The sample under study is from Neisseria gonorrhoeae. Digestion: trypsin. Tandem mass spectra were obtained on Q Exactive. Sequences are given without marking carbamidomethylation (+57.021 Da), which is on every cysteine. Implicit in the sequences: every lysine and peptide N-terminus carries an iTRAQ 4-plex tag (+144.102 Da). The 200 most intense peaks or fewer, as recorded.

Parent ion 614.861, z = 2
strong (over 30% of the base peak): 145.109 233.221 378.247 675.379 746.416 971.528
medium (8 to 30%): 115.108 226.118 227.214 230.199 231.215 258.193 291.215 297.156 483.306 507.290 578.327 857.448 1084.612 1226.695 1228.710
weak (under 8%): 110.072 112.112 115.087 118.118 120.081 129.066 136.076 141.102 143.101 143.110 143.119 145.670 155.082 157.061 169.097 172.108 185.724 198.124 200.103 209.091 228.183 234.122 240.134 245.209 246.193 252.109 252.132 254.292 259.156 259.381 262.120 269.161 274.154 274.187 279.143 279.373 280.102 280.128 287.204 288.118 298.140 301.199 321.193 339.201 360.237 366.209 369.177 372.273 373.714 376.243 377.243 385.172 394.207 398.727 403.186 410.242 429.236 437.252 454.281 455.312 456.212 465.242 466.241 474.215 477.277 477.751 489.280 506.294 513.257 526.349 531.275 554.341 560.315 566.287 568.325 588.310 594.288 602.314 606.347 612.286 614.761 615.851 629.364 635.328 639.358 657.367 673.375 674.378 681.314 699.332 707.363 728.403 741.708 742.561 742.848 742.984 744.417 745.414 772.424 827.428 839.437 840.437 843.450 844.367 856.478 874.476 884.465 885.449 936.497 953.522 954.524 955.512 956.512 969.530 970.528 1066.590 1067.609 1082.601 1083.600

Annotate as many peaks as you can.
115.108: tag reporter; 141.102: internal AP-CO; 145.109: whole tag; 169.097: internal AP; 172.108: internal QA-CO; 198.124: internal PQ-CO; 200.103: internal QA; 226.118: internal PQ; 230.199: a1; 240.134: internal APA; 258.193: b1; 274.187: y1-NH3; 280.128: internal PAE-H2O; 288.118: internal AES; 291.215: y1; 297.156: internal PQA; 298.140: internal PAE; 360.237: y2-H2O; 369.177: internal APAE; 373.714: y6++; 378.247: y2; 385.172: internal PAES; 394.207: internal PQAP; 455.312: a3; 465.242: internal PQAPA; 477.751: y8-NH3++; 483.306: b3; 489.280: y3-H2O; 507.290: y3; 526.349: a4; 554.341: b4; 560.315: y4-H2O; 578.327: y4; 594.288: internal PQAPAE; 606.347: precursor-NH3++; 657.367: y5-H2O; 675.379: y5; 728.403: y6-H2O; 746.416: y6; 857.448: y7-NH3; 874.476: y7; 953.522: y8-H2O; 954.524: y8-H2O iso1; 971.528: y8; 1228.710: precursor

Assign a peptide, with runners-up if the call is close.
* LPQAPAESK: very strong, 99%

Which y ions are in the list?
y1, y2, y3, y4, y5, y6, y7 and y8.